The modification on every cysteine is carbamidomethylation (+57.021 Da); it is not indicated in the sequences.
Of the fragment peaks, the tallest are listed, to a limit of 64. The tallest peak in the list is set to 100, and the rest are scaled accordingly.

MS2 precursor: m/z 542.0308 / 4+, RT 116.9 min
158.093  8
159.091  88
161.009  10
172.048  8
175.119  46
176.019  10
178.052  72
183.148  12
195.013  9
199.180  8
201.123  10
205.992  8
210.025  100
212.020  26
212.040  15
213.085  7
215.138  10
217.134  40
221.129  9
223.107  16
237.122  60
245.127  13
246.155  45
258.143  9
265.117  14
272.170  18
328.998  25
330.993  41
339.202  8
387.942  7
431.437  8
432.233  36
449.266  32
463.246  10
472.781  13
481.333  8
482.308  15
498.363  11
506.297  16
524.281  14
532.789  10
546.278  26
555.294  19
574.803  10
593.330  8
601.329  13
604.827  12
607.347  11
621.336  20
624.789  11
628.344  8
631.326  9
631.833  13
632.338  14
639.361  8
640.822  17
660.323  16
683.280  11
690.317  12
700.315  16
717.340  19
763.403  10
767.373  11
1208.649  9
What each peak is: 175.119: y1+ | 246.155: y2+ | 432.233: y3+ | 546.278: y4+ | 660.323: y5+ | 717.340: y6+ | 265.117: b2+ | 506.297: b4+ | 631.833: b11++ | 158.093: y1-NH3+ | 700.315: y6-NH3+ | 237.122: a2+ | 159.091: imm(W) | 632.338: b11++ isotope
Best candidate: TYKLKPGTMIEWGNNWAR, very strong, 99%
Mods: none
Elemental formula: C99H149N27O26S
Theoretical neutral mass: 2164.0888 Da
Cleavages seen: 9 of 17
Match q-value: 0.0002
Observed mass: 2164.094 Da
Order not fixed by the main ion series: T1-Y2, K3-L4, K5-E11

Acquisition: The study's record names Homo sapiens and Mus musculus. The peptides result from digestion with trypsin. The spectra were recorded on Q Exactive.